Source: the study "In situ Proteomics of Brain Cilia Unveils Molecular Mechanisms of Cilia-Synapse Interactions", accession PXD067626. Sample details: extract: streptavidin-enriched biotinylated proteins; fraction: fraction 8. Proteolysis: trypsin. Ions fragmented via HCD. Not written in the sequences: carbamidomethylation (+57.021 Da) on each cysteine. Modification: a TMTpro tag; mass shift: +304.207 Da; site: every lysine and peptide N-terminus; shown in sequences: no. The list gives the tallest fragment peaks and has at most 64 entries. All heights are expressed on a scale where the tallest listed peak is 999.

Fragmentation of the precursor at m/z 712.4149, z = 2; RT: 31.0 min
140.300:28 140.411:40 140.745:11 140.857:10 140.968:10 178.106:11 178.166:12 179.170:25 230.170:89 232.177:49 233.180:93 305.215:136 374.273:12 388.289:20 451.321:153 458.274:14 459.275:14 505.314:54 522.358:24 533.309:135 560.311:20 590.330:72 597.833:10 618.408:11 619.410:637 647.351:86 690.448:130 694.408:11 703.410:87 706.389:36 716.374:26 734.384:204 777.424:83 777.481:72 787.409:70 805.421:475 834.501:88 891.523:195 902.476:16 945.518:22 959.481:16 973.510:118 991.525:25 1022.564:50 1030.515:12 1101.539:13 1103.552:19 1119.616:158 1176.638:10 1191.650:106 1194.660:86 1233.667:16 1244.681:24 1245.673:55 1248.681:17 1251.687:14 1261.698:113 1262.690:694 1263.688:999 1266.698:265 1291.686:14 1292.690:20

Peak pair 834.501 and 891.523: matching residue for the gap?
Observed 57.022, residue mass 57.021, matched to glycine (G).

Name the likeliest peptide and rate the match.
#1 PMGGSAPAK (prob. 0.99)

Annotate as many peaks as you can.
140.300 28 unknown
140.411 40 unknown
140.745 11 unknown
140.857 10 unknown
140.968 10 unknown
178.106 11 unknown
178.166 12 unknown
179.170 25 unknown
230.170 89 unknown
232.177 49 unknown
233.180 93 unknown
305.215 136 intact tag
374.273 12 a1
388.289 20 unknown
451.321 153 y1
458.274 14 unknown
459.275 14 unknown
505.314 54 a2
522.358 24 y2
533.309 135 b2
560.311 20 unknown
590.330 72 b3
597.833 10 unknown
618.408 11 unknown
619.410 637 y3
647.351 86 b4
690.448 130 y4
694.408 11 unknown
703.410 87 prec-H2O²⁺
706.389 36 a5
716.374 26 b5-H2O
734.384 204 b5
777.424 83 a6
777.481 72 y5
787.409 70 b6-H2O
805.421 475 b6
834.501 88 y6
891.523 195 y7
902.476 16 b7
945.518 22 a8
959.481 16 unknown
973.510 118 b8
991.525 25 unknown
1022.564 50 y8
1030.515 12 unknown
1101.539 13 unknown
1103.552 19 unknown
1119.616 158 unknown
1176.638 10 unknown
1191.650 106 unknown
1194.660 86 unknown
1233.667 16 unknown
1244.681 24 unknown
1245.673 55 unknown
1248.681 17 unknown
1251.687 14 unknown
1261.698 113 unknown
1262.690 694 unknown
1263.688 999 unknown
1266.698 265 unknown
1291.686 14 unknown
1292.690 20 unknown

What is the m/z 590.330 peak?
mz=590.330; ion=b3; description=the first 3 residues (PMG), charge 1+